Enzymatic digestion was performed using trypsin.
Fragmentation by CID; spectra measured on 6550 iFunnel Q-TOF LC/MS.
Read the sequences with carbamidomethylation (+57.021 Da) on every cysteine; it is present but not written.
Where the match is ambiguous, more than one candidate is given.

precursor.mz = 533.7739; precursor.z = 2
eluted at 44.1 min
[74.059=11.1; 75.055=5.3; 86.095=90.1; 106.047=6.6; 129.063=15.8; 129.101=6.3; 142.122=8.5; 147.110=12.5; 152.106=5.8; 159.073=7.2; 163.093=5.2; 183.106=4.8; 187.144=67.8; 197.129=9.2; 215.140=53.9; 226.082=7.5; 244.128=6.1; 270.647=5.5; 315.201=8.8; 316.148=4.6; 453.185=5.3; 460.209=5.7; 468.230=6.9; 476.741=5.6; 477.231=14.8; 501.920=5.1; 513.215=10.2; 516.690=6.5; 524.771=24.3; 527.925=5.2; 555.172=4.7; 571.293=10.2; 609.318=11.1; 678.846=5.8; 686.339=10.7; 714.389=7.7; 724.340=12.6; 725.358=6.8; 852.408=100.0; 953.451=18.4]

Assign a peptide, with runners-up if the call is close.
LTGADFDSLK
Estimated confidence: very high, 99%

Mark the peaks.
74.059 -> immonium T, 86.095 -> immonium L/I, 129.101 -> y1-H2O, 147.110 -> y1, 187.144 -> a2, 197.129 -> b2-H2O, 215.140 -> b2, 316.148 -> int DSL, 468.230 -> y9-H2O++, 477.231 -> y9++, 524.771 -> precursor-H2O++, 609.318 -> y5, 724.340 -> y6, 852.408 -> y8, 953.451 -> y9

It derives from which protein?
RNA-binding protein 8A (L484_015324, W9RID6, Morus notabilis), residues 76 to 85.

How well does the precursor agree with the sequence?
Taking 533.7744 as the calculated m/z, the error equals -0.9 ppm.